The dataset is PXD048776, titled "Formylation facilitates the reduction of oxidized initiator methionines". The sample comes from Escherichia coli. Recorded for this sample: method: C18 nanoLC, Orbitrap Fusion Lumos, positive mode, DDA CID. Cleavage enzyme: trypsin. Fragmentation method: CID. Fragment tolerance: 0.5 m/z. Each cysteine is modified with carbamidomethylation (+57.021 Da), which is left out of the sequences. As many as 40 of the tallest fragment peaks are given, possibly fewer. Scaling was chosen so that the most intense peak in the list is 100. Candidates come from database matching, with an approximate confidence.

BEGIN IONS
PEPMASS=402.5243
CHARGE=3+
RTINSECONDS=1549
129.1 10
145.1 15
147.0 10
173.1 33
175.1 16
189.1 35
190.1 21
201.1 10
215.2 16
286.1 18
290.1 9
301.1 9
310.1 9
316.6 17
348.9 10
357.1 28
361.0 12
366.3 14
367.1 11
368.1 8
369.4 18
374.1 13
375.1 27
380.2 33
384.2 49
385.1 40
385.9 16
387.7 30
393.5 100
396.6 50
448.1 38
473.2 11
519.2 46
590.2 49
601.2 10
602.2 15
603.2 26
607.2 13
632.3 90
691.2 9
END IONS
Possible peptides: unidentified
Observed mass: 1204.551 Da